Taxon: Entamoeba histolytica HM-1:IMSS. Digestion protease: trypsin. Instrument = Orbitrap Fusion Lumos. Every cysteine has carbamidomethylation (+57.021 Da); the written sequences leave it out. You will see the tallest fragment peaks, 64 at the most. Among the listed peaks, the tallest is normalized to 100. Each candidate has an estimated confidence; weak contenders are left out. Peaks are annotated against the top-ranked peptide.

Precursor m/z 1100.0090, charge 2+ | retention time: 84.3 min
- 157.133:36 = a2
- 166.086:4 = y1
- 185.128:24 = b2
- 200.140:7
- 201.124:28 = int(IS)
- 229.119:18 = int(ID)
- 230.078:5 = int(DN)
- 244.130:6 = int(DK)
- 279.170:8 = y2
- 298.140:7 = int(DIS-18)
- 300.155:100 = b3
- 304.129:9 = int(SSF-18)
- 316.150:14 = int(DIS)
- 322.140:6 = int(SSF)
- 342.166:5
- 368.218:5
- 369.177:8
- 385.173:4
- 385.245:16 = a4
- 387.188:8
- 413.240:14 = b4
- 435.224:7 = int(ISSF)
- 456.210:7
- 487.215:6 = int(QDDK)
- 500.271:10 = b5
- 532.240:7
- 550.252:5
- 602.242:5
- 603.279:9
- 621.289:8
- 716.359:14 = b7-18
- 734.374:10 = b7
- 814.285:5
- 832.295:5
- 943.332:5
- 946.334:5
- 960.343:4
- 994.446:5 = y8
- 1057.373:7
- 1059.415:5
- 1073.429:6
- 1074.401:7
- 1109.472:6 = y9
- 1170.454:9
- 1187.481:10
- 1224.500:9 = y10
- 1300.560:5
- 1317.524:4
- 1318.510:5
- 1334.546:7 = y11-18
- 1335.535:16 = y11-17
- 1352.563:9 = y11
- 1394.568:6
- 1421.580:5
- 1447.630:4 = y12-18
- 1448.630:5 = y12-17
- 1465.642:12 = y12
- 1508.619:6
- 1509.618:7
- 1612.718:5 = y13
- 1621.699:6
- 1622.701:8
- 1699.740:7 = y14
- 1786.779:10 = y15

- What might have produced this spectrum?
  AIDISSFIQDDKQDDDNLF
Est. probability: 99%
Also possible: nothing close